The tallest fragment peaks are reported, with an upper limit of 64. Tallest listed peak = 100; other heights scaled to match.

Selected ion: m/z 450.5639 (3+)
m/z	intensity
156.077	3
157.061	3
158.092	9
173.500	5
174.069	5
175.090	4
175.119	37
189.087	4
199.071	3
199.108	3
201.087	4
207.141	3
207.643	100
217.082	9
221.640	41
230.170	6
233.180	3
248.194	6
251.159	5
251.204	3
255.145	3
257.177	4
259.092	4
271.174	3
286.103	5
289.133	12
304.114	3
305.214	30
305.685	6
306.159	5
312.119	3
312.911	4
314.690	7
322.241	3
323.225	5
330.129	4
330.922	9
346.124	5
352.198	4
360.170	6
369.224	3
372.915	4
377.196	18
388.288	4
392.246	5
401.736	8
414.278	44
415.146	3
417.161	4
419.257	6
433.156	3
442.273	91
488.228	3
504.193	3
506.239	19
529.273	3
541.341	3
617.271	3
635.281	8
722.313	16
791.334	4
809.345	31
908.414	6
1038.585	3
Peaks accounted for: y1 +R = 175.119, y2 +M = 306.159, y3 +A = 377.196, y4 +E = 506.239, y5 +E = 635.281, y6 +S = 722.313, y7 +S = 809.345, y8 +V = 908.414, b1 +(tmtpro)-H = 442.273, b1^2 = 221.640, b2 +V = 541.341, b2^2 = 271.174, b3^2 +S = 314.690, y1-NH3 = 158.092, y2-NH3 = 289.133, y3-NH3 = 360.170, y4-H2O = 488.228, y5-H2O = 617.271, y7-H2O = 791.334, b3-H2O^2 = 305.685, a1 = 414.278, int(SE-CO) = 189.087, int(SE-H2O) = 199.071, int(EA) = 201.087, int(SE) = 217.082, int(EE) = 259.092, int(SSE-H2O) = 286.103, int(SSE) = 304.114, int(EEA-H2O) = 312.119, int(EEA) = 330.129, int(SEE) = 346.124, int(SEEA) = 417.161, int(SSEE) = 433.156, whole tag = 305.214
Best candidate: (tmtpro)-HVSSEEAMR
Confidence: very strong
Chemical formula: C49[13C]7H93N15[15N]2O19S | Precursor error: -2.3 ppm | Matched intensity: 67%

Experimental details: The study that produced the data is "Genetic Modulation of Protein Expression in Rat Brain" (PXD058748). Species sampled: Rattus norvegicus. Sample details: material: whole brain. The peptides result from digestion with trypsin. Which instrument and fragmentation? Orbitrap Fusion and HCD.